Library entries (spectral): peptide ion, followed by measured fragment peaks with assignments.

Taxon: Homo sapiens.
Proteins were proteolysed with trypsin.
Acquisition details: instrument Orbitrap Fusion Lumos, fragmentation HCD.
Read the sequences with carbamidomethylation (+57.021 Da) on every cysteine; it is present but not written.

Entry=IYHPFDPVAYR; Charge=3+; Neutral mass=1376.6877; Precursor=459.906
# M/Z,Relative,Ion
110.072,362,imm H
115.087,27,
116.071,63,
120.081,41,imm F
136.076,265,imm Y
138.067,22,
141.103,72,
158.093,72,y1-17
166.062,64,
169.098,54,
169.134,154,PV-28 internal
170.575,21,
175.120,353,y1
197.129,57,PV internal
206.093,29,
207.114,113,
217.135,42,
235.118,68,HP internal
249.161,40,a2
268.165,20,PVA internal
273.136,70,YH-28 internal
284.105,78,
301.131,285,YH internal
303.176,94,y5^2+
315.676,52,
321.156,105,y2-17
329.126,26,
338.183,137,y2
343.176,21,
360.157,141,PFD internal
364.180,33,
370.226,29,
374.185,38,
387.187,50,b6^2+
392.195,64,y3-17
396.205,53,b3-18
403.239,21,
409.221,999,y3
414.216,420,b3
424.730,60,
426.175,21,
479.205,61,
497.217,99,HPFD internal
508.289,240,y4
517.256,37,
542.278,38,y9-18^2+
549.312,35,
564.319,37,
605.343,378,y5
605.466,22,
658.346,24,
660.279,96,
679.345,68,
680.362,88,
720.366,24,y6
727.362,59,
751.395,127,
755.354,52,b6-18
756.367,33,
773.364,300,b6
775.378,41,
808.382,55,
870.415,34,b7
964.492,132,y8
Estimated confidence: 0.99

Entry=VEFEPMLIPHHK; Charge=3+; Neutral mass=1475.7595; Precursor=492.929
# M/Z,Relative,Ion
110.072,120,imm H
120.081,292,imm F
129.103,66,y1-18
130.087,38,y1-17
147.113,102,y1
153.102,68,
156.078,38,
156.102,24,
166.087,160,
169.134,167,
170.995,26,
183.113,75,
186.092,26,
187.109,82,
197.129,56,
201.106,72,
201.125,548,a2
215.103,159,
229.121,999,b2
231.114,68,
235.120,150,PH internal
242.151,31,
246.183,29,
249.125,226,EF-28 internal
259.109,51,EF-18 internal
259.648,30,y4^2+
265.156,600,
265.192,32,
275.126,59,HH internal
276.169,31,
277.119,133,EF internal
282.182,54,
284.172,314,y2
300.193,74,
311.174,26,
328.189,150,
340.135,66,
342.185,195,PML internal
372.181,100,PHH internal
374.172,49,FEP internal
376.188,25,b3
390.188,35,
421.232,106,y3
425.225,30,
431.216,54,
454.280,39,
455.271,54,PMLI internal
486.781,99,y8^2+
500.274,74,y4-18
505.229,39,b4
514.379,31,
518.285,581,y4
613.366,29,
631.365,102,y5
643.414,71,
676.385,26,
689.383,31,PMLIPH internal
733.325,37,b6
742.485,61,
744.455,130,y6
790.430,143,
875.496,65,y7
889.502,61,
972.551,123,y8
Estimated confidence: 0.99